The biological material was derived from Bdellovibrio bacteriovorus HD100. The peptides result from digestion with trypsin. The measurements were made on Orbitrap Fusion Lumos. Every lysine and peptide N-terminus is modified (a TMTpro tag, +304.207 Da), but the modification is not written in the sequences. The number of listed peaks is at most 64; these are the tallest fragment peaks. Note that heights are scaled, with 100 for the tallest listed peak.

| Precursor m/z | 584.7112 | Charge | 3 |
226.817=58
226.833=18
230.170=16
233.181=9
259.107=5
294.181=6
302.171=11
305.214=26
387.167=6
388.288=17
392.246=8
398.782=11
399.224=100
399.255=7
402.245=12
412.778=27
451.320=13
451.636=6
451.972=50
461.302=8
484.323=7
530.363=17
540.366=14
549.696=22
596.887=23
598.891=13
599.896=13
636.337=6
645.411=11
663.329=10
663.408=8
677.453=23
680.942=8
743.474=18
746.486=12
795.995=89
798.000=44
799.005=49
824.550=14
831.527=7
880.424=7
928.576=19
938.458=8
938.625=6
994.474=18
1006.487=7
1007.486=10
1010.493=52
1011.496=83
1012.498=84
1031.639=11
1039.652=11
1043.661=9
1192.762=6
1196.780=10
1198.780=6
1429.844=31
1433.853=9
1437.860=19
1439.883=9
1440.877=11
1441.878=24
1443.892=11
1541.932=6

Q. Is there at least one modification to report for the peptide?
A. Negative.

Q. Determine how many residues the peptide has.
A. 8 amino acid residues.

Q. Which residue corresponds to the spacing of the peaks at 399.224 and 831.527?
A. A difference of 432.303 is observed; it matches lysine (K) with a TMTpro tag, residue mass 432.302.

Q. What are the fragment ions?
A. 302.171 = y3 +PVS | 399.224 = y4 +P | 831.527 = y5 +K | 928.576 = y6 +P | 680.942 = y7^2 +K | 392.246 = b1 +S | 824.550 = b2 +K | 412.778 = b2^2 | 461.302 = b3^2 +P | 677.453 = b4^2 +K | 305.214 = tag ion

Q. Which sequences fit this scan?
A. SKPKPPVS, probability 0.99

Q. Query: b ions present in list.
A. b1, b2, b3 and b4.

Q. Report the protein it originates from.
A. NADH:ubiquinone reductase (non-electrogenic) (ndh, Q6MQX0), residues 422 to 429.

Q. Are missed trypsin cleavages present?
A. Missed sites: 0.

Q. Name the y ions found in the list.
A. y3, y4, y5, y6 and y7.